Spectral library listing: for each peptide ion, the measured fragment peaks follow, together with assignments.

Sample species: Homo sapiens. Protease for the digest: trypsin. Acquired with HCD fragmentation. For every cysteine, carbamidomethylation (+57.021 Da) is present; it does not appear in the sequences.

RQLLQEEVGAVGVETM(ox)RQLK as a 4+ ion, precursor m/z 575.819
    (101.072, 196) [imm. Q]
    (102.056, 322) [imm. E]
    (110.072, 161)
    (120.081, 999)
    (129.066, 94)
    (129.103, 453) [y1-H2O]
    (130.087, 259) [y1-NH3]
    (136.076, 313)
    (143.119, 141)
    (147.113, 391) [y1]
    (157.098, 111)
    (157.134, 123)
    (171.113, 177)
    (183.113, 261)
    (201.124, 408)
    (215.140, 132)
    (219.150, 312)
    (228.135, 179) [internal VGA]
    (229.119, 534)
    (235.108, 115)
    (241.083, 256)
    (242.151, 197)
    (247.145, 130)
    (256.172, 112) [b4²⁺]
    (259.092, 135)
    (285.166, 148) [b2]
    (370.257, 144) [a3]
    (376.186, 501)
    (384.722, 97) [b6²⁺]
    (398.252, 405) [b3]
    (483.342, 165) [a4]
    (489.271, 105)
    (507.296, 113)
    (511.337, 690) [b4]
    (528.364, 89)
    (531.298, 107)
    (533.598, 104)
    (539.291, 380) [y9²⁺]
    (556.826, 150) [y10-CH4SO²⁺]
    (577.604, 195)
    (588.827, 285) [y10²⁺]
    (620.857, 426) [y12-CH4SO²⁺]
    (624.349, 108) [y11²⁺]
    (639.396, 410) [b5]
    (652.855, 858) [y12²⁺]
    (670.389, 166) [y13-CH4SO²⁺]
    (675.333, 879)
    (702.391, 352) [y13²⁺]
    (728.442, 93) [y6-CH4SO]
    (740.440, 95) [a6]
    (766.908, 141) [y14²⁺]
    (768.437, 340) [b6]
    (774.398, 267)
    (796.444, 93)
    (831.434, 109) [y15²⁺]
    (857.487, 117) [y7-CH4SO]
    (865.899, 139)
    (869.478, 102)
    (897.484, 471) [b7]
    (921.475, 374) [y7]
    (1013.567, 115)
    (1036.495, 135)
    (1037.497, 246)
    (1077.565, 170) [y9]
Match probability: 99%